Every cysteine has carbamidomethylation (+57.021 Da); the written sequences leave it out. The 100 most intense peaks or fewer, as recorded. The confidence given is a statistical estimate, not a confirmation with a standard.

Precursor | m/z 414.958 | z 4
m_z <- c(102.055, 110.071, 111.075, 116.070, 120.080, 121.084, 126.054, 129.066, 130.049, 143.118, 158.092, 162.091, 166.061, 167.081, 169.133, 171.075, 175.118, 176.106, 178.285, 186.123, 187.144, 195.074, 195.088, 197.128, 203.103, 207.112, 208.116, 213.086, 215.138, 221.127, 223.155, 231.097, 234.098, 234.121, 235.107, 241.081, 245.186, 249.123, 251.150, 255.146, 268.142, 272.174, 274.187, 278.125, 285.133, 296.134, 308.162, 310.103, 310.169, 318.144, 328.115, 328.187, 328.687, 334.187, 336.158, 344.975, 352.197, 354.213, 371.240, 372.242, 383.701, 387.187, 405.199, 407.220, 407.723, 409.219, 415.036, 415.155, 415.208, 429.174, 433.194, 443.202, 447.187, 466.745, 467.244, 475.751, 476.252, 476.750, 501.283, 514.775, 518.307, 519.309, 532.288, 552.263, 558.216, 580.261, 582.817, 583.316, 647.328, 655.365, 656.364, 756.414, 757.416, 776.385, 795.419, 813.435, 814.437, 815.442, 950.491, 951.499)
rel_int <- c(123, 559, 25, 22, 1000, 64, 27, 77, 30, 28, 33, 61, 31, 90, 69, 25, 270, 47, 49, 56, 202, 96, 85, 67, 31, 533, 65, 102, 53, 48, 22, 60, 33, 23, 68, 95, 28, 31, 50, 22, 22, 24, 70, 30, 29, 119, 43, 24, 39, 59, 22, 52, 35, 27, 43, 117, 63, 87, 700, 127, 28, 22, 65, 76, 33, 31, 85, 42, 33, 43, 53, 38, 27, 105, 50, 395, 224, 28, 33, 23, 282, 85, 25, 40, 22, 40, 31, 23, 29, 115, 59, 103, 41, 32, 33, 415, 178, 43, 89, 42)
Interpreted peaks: 175.118 [y1 +R]; 274.187 [y2 +V]; 371.240 [y3 +P]; 186.123 [y3^2]; 518.307 [y4 +F]; 655.365 [y5 +H]; 328.187 [y5^2]; 756.414 [y6 +T]; 813.435 [y7 +G]; 407.220 [y7^2]; 950.491 [y8 +H]; 475.751 [y8^2]; 532.288 [y9^2 +I]; 582.817 [y10^2 +T]; 158.092 [y1-NH3]; 354.213 [y3-NH3]; 501.283 [y4-NH3]; 795.419 [y7-H2O]; 466.745 [y8-H2O^2]; 241.081 [b2-H2O]; 328.115 [b3-H2O]; 102.055 [a1]; 231.097 [a2]; 169.133 [int. PV-CO]; 187.144 [int. TI-CO]; 195.088 [int. HG]; 197.128 [int. PV]; 207.112 [int. SF-CO]; 215.138 [int. TI]; 221.127 [int. FT-CO]; 223.155 [int. IH-CO]; 235.107 [int. SF]; 249.123 [int. FT]; 251.150 [int. IH]; 278.125 [int. HGT-H2O]; 285.133 [int. HF]; 296.134 [int. HGT]; 334.187 [int. TIH-H2O]; 352.197 [int. TIH]; 409.219 [int. TIHG]; 433.194 [int. HGTH]; 443.202 [int. GTHF]; 110.071 [imm H]; 120.080 [imm F]; 111.075 [imm H 13C]; 121.084 [imm F 13C]; 208.116 [int. SF-CO 13C]; 328.687 [y5^2 13C]; 372.242 [y3 13C]; 407.723 [y7^2 13C]; 467.244 [y8-H2O^2 13C]; 476.252 [y8^2 13C]; 476.750 [y8^2 13C2]; 519.309 [y4 13C]; 583.316 [y10^2 13C]; 656.364 [y5 13C]; 757.416 [y6 13C]; 814.437 [y7 13C]; 815.442 [y7 13C2]; 951.499 [y8 13C]
Likeliest peptide: EESFTIHGTHFPVR
Probability correct: 99%
Modifications: none
Calculated mass: 1655.8056 Da
Intensity explained: 81%
Backbone bonds with an ion: 10 of 13
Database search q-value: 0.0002
Source protein: Laminin subunit alpha-2 (LAMA2, P24043)
Position in protein: 657-670
Protein's organism: Homo sapiens
Measured neutral mass: 1655.803 Da
Stretches of unproven order: E1-F4

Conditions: Material from Homo sapiens was analysed. Conditions of this sample: material: conditioned medium; strain: follower subpopulation. The digestion used trypsin. The peptide ions were fragmented by HCD; the mass spectrometer was Thermo Orbitrap Fusion Lumos Tribrid.